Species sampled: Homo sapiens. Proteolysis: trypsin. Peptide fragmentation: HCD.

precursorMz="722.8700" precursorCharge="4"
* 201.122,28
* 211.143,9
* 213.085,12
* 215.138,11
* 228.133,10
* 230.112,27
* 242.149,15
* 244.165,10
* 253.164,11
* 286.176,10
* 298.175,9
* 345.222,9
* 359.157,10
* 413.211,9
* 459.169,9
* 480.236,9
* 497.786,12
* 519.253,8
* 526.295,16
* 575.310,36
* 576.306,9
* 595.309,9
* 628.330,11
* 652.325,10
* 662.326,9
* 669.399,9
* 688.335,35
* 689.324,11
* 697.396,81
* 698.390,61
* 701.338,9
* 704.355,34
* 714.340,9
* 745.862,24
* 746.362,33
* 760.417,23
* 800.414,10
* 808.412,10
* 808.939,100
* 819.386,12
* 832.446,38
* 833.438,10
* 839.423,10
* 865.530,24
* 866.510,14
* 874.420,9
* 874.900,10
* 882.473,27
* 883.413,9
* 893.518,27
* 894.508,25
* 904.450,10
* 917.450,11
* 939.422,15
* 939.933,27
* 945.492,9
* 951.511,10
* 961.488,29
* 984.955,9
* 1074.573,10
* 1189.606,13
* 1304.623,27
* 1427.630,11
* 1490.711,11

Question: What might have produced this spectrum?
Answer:
1. LREQLGPVTQEFWDN[Deamidated]LEKETEGLR, high, 99%

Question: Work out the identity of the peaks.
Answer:
mz,ion
345.222,y3
575.310,y5
704.355,y6
832.446,y7
961.488,y8
1074.573,y9
1189.606,y10
595.309,y10++
1304.623,y11
1490.711,y12
745.862,y12++
819.386,y13++
697.396,b6
893.518,b8
497.786,b9++
874.900,y14-H2O++
939.422,y15-NH3++
253.164,b2-NH3
669.399,a6
298.175,PVT internal
359.157,TQE internal
746.362,y12++ iso1